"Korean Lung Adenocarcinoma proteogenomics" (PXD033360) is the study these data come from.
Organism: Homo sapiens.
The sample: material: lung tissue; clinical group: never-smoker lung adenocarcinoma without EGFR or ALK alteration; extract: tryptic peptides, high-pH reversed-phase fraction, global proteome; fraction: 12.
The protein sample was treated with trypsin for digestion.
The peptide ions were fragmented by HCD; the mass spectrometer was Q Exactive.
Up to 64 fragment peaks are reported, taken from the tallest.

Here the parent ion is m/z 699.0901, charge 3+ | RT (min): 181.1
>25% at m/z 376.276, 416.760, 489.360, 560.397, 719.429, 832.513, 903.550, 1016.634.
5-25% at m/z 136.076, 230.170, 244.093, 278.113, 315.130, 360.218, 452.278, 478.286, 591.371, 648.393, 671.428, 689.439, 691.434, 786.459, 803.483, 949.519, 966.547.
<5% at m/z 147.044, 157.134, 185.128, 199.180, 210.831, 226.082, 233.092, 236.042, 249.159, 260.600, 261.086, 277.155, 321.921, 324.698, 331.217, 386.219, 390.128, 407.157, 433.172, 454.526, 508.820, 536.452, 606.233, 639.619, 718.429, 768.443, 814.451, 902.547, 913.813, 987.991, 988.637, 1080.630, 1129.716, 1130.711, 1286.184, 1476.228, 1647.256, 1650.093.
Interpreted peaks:
136.076,imm(Y)
157.134,AL-CO internal
185.128,AL internal
226.082,NE-H2O internal
230.170,cleaved tag
244.093,NE internal
249.159,IY-CO internal
277.155,IY internal
278.113,YN internal
315.130,NEA internal
331.217,b_1
376.276,y_1
407.157,YNE internal
478.286,b_2
489.360,y_2
560.397,y_3
591.371,b_3
648.393,b_4
671.428,y_4-H2O
689.439,y_4
691.434,a_5
719.429,b_5
786.459,y_5-NH3
803.483,y_5
832.513,b_6
903.550,b_7
949.519,y_6-NH3
966.547,y_6
988.637,a_8
1016.634,b_8
1129.716,b_9
1130.711,b_9+i
Top candidate: (tmt)-TFLGALALIYNEALK(tmt)
Certainty: confident
Error: -0.5 ppm | Backbone bonds with an ion: 14 of 14 | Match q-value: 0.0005 | Neutral mass: 2094.248 Da | Stretches of unproven order: none